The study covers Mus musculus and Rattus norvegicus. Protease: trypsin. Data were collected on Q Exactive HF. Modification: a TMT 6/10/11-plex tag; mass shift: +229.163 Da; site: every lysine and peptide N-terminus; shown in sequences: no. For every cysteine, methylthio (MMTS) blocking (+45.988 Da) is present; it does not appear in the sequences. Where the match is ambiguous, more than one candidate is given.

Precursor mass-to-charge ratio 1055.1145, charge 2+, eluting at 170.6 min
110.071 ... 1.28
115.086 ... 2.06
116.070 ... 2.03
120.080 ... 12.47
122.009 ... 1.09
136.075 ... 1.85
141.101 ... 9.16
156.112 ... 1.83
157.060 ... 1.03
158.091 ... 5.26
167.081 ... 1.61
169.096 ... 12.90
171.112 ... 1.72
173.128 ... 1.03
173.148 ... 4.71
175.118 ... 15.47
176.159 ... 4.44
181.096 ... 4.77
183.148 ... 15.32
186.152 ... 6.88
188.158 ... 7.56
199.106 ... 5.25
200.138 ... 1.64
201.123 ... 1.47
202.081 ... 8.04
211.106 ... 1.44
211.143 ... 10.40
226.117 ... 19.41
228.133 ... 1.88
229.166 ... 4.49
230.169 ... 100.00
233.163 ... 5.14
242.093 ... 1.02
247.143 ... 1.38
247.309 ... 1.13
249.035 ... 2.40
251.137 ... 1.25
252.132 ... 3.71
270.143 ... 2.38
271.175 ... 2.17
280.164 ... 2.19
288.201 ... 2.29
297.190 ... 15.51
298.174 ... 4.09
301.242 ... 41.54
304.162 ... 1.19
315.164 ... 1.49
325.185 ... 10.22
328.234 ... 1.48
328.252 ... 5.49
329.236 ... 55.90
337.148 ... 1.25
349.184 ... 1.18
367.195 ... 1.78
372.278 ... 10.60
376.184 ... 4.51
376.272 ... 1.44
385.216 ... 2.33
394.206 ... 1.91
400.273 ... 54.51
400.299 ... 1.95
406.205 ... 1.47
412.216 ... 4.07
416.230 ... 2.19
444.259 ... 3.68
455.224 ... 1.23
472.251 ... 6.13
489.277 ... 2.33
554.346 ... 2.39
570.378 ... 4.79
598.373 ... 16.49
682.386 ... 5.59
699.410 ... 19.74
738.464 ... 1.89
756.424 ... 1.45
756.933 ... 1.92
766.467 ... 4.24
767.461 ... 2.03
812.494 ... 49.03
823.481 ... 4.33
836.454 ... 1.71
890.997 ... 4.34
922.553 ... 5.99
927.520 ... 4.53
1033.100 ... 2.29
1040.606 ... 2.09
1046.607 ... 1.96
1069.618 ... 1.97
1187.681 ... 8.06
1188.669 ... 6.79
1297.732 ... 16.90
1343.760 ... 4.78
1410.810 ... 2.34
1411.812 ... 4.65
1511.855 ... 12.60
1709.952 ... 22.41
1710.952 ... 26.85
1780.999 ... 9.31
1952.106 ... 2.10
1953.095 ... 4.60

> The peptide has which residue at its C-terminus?
Arginine [R].

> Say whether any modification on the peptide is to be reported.
None to report.

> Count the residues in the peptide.
It contains 18 residues.

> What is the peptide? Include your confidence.
VAPTPAGVFIDIPISNIR - very strong

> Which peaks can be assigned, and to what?
- 120.080: immonium F
- 141.101: AP-CO internal
- 158.091: y1-NH3
- 169.096: AP internal
- 171.112: PT-CO internal
- 173.128: IS-CO internal
- 175.118: y1
- 181.096: PT-H2O internal
- 183.148: IP-CO internal
- 199.106: PT internal
- 200.138: NI-CO internal
- 201.123: IS internal
- 202.081: SN internal
- 211.143: IP internal
- 226.117: PAG internal
- 228.133: NI internal
- 230.169: intact tag
- 247.143: VF internal
- 252.132: APT-H2O internal
- 270.143: APT internal
- 271.175: y2-NH3
- 280.164: PIS-H2O internal
- 288.201: y2
- 298.174: PIS internal
- 301.242: a1
- 304.162: GVF internal
- 315.164: ISN internal
- 325.185: PAGV internal
- 329.236: b1
- 367.195: APTP internal
- 372.278: a2
- 376.184: FID internal
- 385.216: y3-NH3
- 400.273: b2
- 412.216: PISN internal
- 472.251: y4-NH3
- 489.277: y4
- 570.378: a4
- 598.373: b4
- 682.386: y6-NH3
- 699.410: y6
- 738.464: a6
- 756.424: y14^2
- 766.467: b6
- 812.494: y7
- 823.481: b7
- 890.997: y17^2
- 922.553: b8
- 927.520: y8
- 1040.606: y9
- 1046.607: parent-NH3^2
- 1069.618: b9
- 1187.681: y10
- 1297.732: b11
- 1343.760: y12
- 1410.810: b12
- 1511.855: y14
- 1709.952: y16
- 1710.952: y16+i
- 1780.999: y17

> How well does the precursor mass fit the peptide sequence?
Calculation gives m/z 1055.1171, hence an error of -2.5 ppm.

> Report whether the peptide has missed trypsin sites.
Count: 0.